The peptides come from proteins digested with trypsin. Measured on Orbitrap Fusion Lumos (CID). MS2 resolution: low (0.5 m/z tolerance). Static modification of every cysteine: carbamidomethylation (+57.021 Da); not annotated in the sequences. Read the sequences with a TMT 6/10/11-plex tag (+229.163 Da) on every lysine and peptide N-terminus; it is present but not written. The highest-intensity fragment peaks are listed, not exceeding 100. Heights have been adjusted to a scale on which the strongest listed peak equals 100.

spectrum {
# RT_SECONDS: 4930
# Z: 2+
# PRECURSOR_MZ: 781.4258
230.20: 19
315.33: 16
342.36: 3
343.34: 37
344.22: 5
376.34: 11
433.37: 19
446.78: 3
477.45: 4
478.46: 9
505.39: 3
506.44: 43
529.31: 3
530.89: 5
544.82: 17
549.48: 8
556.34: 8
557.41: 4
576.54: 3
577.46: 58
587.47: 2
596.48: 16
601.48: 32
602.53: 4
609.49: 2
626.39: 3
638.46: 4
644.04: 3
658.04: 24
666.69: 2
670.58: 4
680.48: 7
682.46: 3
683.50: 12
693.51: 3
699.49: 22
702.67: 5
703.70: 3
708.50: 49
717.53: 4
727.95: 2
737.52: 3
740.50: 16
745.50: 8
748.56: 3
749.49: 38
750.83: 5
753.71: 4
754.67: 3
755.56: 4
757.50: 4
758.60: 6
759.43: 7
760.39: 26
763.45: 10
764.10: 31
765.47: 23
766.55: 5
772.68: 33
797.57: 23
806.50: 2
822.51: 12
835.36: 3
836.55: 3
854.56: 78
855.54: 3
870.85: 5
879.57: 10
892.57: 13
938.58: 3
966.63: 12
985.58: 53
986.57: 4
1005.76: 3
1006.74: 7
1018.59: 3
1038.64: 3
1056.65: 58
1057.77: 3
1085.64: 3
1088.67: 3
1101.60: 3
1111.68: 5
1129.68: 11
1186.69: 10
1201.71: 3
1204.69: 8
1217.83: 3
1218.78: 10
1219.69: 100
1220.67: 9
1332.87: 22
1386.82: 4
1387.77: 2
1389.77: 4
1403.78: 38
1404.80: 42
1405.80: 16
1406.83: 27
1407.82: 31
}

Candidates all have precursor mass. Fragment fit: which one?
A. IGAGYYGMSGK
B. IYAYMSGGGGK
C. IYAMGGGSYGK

IYAMGGGSYGK, labeled C. Looking at matched b and y ions, we get 8 for A, 12 for B and 20 for C.

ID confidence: 99%
Interpreted peaks: 1219.69 y10, 854.56 y7, 577.46 b3, 1056.65 y9, 985.58 y8, 708.50 b4, 506.44 b2, 343.34 b1, 772.68 p-18^2, 797.57 y6, 765.47 b5, 433.37 y2, 315.33 a1, 596.48 y3, 740.50 y5, 683.50 y4, 822.51 b6, 966.63 b8, 376.34 y1, 1129.68 b9, 1186.69 b10, 879.57 b7, 478.46 a2, 1220.67 y10 isotope, 549.48 a3, 680.48 a4, 766.55 b5 isotope, 1111.68 b9-18, 986.57 y8 isotope, 836.55 y7-18, 1057.77 y9 isotope, 855.54 y7 isotope, 1201.71 y10-18, 1101.60 a9, 938.58 a8, 737.52 a5, 1038.64 y9-18